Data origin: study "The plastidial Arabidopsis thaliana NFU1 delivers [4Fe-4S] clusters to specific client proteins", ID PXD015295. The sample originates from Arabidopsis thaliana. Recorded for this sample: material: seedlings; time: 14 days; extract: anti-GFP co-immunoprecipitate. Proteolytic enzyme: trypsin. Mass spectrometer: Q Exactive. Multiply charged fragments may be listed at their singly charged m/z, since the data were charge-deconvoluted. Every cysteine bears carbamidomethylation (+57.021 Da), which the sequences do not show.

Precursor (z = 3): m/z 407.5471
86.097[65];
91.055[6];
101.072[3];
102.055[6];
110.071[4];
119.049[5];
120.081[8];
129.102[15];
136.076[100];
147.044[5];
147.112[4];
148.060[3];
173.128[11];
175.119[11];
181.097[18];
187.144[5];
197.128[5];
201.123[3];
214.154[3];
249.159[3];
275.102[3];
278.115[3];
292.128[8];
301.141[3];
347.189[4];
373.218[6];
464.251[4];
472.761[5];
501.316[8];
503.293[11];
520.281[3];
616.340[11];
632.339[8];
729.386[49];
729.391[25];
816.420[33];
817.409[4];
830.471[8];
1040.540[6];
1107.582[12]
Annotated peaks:
175.119	y1
503.293	y4
632.339	y5
729.391	y6
816.420	y7
292.128	b2
1040.540	y9-NH3
520.281	y9-H2O 2+
275.102	b2-NH3
173.128	internal IS-CO
201.123	internal IS
86.097	imm. L/I
101.072	imm. Q
102.055	imm. E
136.076	imm. Y
Ranked matches:
* YQISPEEAKR | confident
Chemical formula: C53H85N15O18 | Theoretical neutral mass: 1219.6197 Da | Precursor error: -0.2 ppm | Cleavages seen: 6 of 9 | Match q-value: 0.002 | Species: Arabidopsis thaliana | Termini: one end was not made by the enzyme